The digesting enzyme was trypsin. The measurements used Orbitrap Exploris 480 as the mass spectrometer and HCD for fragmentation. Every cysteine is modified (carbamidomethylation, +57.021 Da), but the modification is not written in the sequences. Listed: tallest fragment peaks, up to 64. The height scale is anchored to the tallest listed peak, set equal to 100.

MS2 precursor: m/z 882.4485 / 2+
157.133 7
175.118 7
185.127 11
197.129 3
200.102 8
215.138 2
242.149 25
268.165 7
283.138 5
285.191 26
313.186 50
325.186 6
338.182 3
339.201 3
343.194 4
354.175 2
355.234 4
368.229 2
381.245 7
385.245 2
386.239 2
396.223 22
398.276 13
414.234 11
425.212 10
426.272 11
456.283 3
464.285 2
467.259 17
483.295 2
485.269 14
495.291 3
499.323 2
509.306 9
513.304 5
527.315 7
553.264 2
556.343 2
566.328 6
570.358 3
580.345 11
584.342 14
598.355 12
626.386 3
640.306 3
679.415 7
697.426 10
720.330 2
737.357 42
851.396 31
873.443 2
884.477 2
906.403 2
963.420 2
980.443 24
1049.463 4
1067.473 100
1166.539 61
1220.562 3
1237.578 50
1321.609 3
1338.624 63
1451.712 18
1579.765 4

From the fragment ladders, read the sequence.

Precursor neutral mass is 1762.882 Da (m/z 882.4485, charge state 2+).

y series (read from the C-terminus; start 19.018, water plus a proton):
y1 175.118: +156.100 = R
y2 338.182: +163.064 = Y
y3 425.212: +87.030 = S
y4 553.264: +128.052 = Q
y5 640.306: +87.042 = S
y6 737.357: +97.051 = P
y7 851.396: +114.039 = N
y8 980.443: +129.047 = E
y9 1067.473: +87.030 = S
y10 1166.539: +99.066 = V
y11 1237.578: +71.039 = A
y12 1338.624: +101.046 = T
y13 1451.712: +113.088 = L/I
y? 1579.765: +128.053 = maybe Q, or A + G; order not shown
Going from the last y ion to the whole peptide (MH+): 184.12 = maybe A + L/I; order not shown

b series, N-terminal end first, starting from the mass of a proton (1.007):
b2 185.127: +184.120 = maybe A + L/I; order not shown
b3 242.149: +57.022 = G
b4 313.186: +71.037 = A
b5 426.272: +113.086 = L/I
b6 527.315: +101.043 = T
b7 598.355: +71.040 = A
b8 697.426: +99.071 = V

Reading, N- to C-terminus: <184.120>GALTAVSENPSQSYR (unresolved stretches are given as masses). I and L are not distinguished.

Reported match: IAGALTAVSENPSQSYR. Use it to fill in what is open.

IA accounts for the 184.120 gap (calc. 184.121).
Its calculated mass is 1762.885 Da, and the precursor gives 1762.882.

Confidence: 99%
Peak annotations: 157.133 -> a2, 175.118 -> y1, 185.127 -> b2, 197.129 -> int. LT-H2O, 200.102 -> int. AGA, 215.138 -> int. LT, 242.149 -> b3, 285.191 -> a4, 313.186 -> b4, 338.182 -> y2, 343.194 -> int. GALT, 385.245 -> int. LTAV, 398.276 -> a5, 425.212 -> y3, 426.272 -> b5, 499.323 -> a6, 509.306 -> b6-H2O, 527.315 -> b6, 553.264 -> y4, 570.358 -> a7, 580.345 -> b7-H2O, 598.355 -> b7, 640.306 -> y5, 679.415 -> b8-H2O, 697.426 -> b8, 720.330 -> y6-NH3, 737.357 -> y6, 851.396 -> y7, 873.443 -> precursor-H2O(2+), 963.420 -> y8-NH3, 980.443 -> y8, 1049.463 -> y9-H2O, 1067.473 -> y9, 1166.539 -> y10, 1220.562 -> y11-NH3, 1237.578 -> y11, 1321.609 -> y12-NH3, 1338.624 -> y12, 1451.712 -> y13, 1579.765 -> y15